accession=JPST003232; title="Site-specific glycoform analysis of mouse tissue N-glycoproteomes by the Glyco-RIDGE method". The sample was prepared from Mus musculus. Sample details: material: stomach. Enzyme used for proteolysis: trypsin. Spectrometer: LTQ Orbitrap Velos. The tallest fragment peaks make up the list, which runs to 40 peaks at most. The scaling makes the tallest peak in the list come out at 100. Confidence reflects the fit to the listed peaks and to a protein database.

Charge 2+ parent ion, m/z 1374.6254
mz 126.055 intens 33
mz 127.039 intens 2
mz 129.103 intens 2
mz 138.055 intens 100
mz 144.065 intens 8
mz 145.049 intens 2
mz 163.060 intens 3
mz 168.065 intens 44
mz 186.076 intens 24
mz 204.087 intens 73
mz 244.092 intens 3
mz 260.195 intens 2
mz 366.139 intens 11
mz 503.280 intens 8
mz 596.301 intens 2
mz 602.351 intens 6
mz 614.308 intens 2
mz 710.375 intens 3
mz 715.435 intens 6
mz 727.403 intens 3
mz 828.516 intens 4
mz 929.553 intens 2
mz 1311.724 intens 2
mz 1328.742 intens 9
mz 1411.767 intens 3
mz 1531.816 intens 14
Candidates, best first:
1. GVN[Glycan:HexNAc3Hex5]ETLLVNELK (90%)
Modified residues: an N-glycan of composition HexNAc3Hex5 on N3
Share of listed intensity explained: 88%
Bond coverage: 6 of 11
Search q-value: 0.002
Source protein: Periostin (Postn, Q62009)
Position in protein: 599-610
Taxon: Mus musculus
Measured neutral mass: 2747.236 Da
Order not shown by the fragments: G1-E4, N9-E10, L11-K12
Peak identities: 129.103 [a2]; 138.055 [oxonium HexNAc fragment]; 144.065 [oxonium HexNAc fragment]; 168.065 [oxonium HexNAc-2H2O]; 186.076 [oxonium HexNAc-H2O]; 204.087 [oxonium HexNAc]; 244.092 [int NE]; 260.195 [y2]; 366.139 [oxonium HexHexNAc]; 503.280 [y4]; 596.301 [b6-H2O]; 602.351 [y5]; 614.308 [b6]; 710.375 [b7-NH3]; 715.435 [y6]; 727.403 [b7]; 828.516 [y7]; 929.553 [y8]; 1328.742 [Y0]; 1531.816 [Y1]